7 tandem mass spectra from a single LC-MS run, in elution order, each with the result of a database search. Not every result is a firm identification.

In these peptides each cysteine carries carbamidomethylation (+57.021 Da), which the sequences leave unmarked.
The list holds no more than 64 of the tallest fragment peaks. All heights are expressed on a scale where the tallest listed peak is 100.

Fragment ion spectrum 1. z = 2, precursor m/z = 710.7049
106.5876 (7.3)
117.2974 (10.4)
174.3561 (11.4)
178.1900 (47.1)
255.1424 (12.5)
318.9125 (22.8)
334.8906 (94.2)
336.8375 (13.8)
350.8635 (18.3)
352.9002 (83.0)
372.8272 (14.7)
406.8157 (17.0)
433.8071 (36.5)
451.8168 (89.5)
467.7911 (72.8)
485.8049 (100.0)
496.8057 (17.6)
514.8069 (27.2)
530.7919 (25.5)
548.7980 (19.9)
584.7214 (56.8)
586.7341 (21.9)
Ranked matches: no reliable match
Neutral mass: 1419.395 Da

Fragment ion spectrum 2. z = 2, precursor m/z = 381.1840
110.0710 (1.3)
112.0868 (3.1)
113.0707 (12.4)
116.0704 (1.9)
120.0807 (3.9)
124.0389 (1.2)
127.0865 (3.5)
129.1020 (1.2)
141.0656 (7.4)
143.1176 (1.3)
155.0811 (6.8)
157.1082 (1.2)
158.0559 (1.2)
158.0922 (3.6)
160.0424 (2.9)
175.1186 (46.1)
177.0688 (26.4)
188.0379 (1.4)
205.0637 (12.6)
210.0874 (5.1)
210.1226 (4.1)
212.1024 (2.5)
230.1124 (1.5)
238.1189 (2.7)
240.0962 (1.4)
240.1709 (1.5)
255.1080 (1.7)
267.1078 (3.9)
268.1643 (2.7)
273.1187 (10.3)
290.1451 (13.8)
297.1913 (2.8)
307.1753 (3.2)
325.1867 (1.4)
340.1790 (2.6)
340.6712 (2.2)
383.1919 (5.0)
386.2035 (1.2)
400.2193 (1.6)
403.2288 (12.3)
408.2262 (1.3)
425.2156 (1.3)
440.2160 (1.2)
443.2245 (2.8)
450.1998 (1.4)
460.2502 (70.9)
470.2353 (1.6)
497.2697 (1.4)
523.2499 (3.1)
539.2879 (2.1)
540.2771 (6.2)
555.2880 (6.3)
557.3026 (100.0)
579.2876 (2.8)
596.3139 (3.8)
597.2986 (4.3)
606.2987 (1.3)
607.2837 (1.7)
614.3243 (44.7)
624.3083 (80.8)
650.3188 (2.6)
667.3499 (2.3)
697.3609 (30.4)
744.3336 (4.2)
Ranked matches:
#1 M(ox)GPGIDR | 98%
Mods: oxidation on M1 | Neutral mass: 760.353 Da
Assignments:
| m/z | ion |
|---|---|
| 557.3026 | y5+ |
| 460.2502 | y4+ |
| 175.1186 | y1+ |
| 614.3243 | y6+ |
| 177.0688 | a2+ |
| 290.1451 | y2+ |
| 205.0637 | b2+ |
| 403.2288 | y3+ |
| 273.1187 | y2-NH3+ |
| 141.0656 | b2-CH4SO+ |
| 155.0811 | internal GP |
| 540.2771 | y5-NH3+ |
| 383.1919 | internal PGID |
| 597.2986 | y6-NH3+ |
| 596.3139 | y6-H2O+ |
| 158.0922 | y1-NH3+ |
| 127.0865 | internal GP-CO |
| 523.2499 | b6-CH4SO+ |
| 112.0868 | R-NH3 immonium |
| 443.2245 | y4-NH3+ |
| 238.1189 | b3-CH4SO+ |
| 268.1643 | internal PGI |
| 212.1024 | internal GPG |
| 539.2879 | y5-H2O+ |
| 325.1867 | internal GPGI |
| 408.2262 | b5-CH4SO+ |
| 386.2035 | y3-NH3+ |
| 157.1082 | y1-H2O+ |

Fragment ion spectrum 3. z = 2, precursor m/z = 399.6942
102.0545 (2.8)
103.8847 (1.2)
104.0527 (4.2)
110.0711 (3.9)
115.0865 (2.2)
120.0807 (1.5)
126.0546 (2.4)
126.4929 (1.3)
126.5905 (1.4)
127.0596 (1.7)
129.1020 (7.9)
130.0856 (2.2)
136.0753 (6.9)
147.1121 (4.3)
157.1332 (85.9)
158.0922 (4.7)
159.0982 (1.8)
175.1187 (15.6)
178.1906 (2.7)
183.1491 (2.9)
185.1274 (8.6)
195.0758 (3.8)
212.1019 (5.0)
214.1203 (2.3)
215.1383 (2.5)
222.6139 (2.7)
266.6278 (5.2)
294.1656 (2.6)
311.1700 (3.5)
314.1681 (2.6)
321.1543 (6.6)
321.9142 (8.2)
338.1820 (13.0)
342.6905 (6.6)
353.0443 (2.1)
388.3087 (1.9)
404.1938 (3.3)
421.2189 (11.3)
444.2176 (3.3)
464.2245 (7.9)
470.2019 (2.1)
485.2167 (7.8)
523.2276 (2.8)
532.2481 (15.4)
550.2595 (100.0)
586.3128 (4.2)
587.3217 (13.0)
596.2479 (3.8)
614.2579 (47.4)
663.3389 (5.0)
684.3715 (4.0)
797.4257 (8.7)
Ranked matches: no reliable match
Neutral mass: 797.374 Da

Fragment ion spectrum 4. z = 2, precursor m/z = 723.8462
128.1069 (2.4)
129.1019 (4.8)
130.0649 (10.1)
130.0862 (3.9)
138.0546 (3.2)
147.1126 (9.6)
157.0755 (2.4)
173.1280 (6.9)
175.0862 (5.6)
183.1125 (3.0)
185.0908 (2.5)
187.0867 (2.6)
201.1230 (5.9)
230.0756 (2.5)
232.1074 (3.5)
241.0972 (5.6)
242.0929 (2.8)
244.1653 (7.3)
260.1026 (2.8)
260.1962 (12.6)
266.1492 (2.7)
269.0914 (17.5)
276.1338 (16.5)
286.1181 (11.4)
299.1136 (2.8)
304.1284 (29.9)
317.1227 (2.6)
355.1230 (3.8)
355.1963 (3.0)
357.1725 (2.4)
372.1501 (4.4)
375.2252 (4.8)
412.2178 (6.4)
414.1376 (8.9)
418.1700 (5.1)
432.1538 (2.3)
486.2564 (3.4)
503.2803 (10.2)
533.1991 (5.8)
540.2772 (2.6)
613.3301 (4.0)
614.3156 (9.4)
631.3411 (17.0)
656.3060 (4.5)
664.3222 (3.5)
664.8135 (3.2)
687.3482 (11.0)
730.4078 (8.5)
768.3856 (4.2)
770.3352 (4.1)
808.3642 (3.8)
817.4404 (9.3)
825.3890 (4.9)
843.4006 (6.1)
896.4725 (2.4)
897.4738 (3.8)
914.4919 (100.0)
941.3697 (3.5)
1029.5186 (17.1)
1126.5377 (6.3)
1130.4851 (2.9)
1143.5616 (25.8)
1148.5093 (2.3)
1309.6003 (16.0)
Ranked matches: not identified
Neutral mass: 1445.678 Da

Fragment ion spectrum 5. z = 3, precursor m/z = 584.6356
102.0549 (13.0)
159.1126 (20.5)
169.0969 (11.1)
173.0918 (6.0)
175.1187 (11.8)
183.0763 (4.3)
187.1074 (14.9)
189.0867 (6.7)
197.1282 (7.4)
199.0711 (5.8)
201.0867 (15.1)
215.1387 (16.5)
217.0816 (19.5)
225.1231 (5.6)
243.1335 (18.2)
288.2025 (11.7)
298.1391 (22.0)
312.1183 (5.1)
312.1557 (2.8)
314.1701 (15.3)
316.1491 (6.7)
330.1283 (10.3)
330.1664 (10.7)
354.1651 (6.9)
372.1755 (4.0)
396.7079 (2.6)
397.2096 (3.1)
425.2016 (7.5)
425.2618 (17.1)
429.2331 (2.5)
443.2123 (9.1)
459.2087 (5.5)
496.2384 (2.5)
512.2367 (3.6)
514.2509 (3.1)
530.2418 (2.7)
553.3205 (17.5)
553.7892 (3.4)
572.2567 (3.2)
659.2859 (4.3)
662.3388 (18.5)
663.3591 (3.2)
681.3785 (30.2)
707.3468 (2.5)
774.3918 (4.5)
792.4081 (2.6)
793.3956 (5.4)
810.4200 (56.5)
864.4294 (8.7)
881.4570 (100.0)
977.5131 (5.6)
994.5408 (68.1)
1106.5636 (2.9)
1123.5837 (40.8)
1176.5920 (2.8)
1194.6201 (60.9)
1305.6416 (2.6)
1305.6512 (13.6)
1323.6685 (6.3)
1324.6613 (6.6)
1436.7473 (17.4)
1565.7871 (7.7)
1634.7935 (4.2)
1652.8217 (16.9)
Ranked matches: none found
Neutral mass: 1750.885 Da

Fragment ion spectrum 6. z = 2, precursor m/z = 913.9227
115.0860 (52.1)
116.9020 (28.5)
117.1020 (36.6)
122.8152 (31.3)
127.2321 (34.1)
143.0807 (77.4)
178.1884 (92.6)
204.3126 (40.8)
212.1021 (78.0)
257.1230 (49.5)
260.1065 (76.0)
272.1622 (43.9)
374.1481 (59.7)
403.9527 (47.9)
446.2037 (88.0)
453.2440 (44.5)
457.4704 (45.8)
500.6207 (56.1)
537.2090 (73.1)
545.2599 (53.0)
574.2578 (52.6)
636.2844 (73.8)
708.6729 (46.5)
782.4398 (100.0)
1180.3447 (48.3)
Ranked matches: unassigned
Neutral mass: 1825.831 Da

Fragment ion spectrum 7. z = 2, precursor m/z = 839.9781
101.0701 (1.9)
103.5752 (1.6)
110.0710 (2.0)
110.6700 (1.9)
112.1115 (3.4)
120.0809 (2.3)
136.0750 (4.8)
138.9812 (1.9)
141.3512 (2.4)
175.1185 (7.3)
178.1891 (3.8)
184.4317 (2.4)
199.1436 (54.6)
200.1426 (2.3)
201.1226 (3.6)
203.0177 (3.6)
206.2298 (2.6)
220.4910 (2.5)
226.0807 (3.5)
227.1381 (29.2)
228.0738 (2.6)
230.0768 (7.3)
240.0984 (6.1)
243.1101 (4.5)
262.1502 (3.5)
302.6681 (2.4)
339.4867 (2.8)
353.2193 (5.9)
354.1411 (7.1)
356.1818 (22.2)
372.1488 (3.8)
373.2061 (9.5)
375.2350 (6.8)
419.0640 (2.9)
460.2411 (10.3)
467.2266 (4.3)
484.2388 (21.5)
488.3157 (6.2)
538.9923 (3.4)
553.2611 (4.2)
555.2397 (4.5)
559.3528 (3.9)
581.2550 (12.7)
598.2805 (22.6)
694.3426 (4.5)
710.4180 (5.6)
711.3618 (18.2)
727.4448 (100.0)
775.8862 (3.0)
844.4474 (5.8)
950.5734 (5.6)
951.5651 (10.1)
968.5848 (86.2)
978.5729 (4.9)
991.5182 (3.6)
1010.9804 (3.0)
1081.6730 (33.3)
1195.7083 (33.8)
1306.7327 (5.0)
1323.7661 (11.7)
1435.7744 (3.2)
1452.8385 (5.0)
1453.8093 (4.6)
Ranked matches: not identified
Neutral mass: 1677.942 Da

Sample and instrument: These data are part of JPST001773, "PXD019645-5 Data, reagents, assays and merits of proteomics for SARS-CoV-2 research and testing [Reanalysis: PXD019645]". The proteins had been digested by trypsin. Spectrometer: Orbitrap Fusion Lumos.